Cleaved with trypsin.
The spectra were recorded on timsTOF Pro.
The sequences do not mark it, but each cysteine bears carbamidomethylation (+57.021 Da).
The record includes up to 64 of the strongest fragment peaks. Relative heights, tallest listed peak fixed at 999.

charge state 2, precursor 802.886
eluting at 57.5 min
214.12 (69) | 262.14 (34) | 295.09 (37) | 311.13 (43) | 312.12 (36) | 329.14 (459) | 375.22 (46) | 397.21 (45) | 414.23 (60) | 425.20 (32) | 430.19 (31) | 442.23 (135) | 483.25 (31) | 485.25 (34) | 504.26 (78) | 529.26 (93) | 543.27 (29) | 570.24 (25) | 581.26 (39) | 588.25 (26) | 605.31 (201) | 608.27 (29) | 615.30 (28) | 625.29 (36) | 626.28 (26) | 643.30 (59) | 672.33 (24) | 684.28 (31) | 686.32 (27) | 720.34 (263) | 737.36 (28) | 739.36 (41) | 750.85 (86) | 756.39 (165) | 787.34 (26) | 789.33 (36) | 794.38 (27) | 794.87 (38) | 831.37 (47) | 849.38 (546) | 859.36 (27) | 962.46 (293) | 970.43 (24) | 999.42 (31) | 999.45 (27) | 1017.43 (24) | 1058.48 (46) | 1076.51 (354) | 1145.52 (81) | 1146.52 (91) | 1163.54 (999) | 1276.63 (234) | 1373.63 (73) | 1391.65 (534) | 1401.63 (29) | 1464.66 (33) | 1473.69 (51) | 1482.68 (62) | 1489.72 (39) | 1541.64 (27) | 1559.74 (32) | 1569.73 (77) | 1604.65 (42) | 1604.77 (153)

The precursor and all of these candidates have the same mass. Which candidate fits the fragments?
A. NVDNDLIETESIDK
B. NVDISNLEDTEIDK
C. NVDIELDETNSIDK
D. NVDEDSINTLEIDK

Chosen: B (NVDISNLEDTEIDK).

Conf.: 99%
Peak labels: 262.14 = y2 +DK, 375.22 = y3 +I, 504.26 = y4 +E, 605.31 = y5 +T, 720.34 = y6 +D, 849.38 = y7 +E, 962.46 = y8 +L, 1076.51 = y9 +N, 1163.54 = y10 +S, 1276.63 = y11 +I, 1391.65 = y12 +D, 214.12 = b2 +NV, 329.14 = b3 +D, 442.23 = b4 +I, 529.26 = b5 +S, 643.30 = b6 +N, 756.39 = b7 +L, 831.37 = y7-H2O, 1145.52 = y10-H2O, 1146.52 = y10-NH3, 1373.63 = y12-H2O, 1473.69 = y13-NH3, 311.13 = b3-H2O, 312.12 = b3-NH3, 625.29 = b6-H2O, 626.28 = b6-NH3, 739.36 = b7-NH3, 414.23 = a4, 794.38 = precursor-NH3^2, 1604.77 = precursor, 430.19 = int. DISN, 794.87 = precursor-NH3^2 isotope